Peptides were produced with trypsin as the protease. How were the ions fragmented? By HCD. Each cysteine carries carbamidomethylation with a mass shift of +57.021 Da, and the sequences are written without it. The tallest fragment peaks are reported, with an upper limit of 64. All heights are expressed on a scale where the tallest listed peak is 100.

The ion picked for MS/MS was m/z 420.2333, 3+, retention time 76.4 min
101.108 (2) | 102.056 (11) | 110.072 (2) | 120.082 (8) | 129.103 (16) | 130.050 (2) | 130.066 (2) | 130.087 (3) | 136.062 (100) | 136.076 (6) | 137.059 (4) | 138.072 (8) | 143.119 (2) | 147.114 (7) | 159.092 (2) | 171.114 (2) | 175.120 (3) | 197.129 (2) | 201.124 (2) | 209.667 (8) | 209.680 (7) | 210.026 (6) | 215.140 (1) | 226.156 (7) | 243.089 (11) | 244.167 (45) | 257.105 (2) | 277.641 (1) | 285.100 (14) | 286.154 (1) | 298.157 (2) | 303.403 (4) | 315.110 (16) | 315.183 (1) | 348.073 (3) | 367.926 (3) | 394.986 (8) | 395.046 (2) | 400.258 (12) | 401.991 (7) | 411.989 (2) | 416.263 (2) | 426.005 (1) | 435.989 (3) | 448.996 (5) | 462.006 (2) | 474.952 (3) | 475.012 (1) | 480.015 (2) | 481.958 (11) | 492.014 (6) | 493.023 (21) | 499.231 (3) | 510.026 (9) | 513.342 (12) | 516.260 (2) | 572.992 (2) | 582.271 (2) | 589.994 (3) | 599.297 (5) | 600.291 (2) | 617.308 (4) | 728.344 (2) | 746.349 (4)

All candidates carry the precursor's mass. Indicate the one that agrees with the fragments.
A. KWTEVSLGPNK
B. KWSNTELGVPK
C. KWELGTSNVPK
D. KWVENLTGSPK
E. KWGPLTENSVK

B.

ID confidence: high, 99%
Peak assignments:
* 101.108 = a1+
* 102.056 = Imm-E
* 129.103 = y1-H2O+
* 130.087 = y1-NH3+
* 147.114 = y1+
* 159.092 = Imm-W
* 226.156 = y2-H2O+
* 244.167 = y2+
* 298.157 = b2-NH3+
* 315.183 = b2+
* 400.258 = y4+
* 499.231 = b4-NH3+
* 513.342 = y5+
* 516.260 = b4+
* 599.297 = b5-H2O+
* 617.308 = b5+
* 728.344 = b6-H2O+
* 746.349 = b6+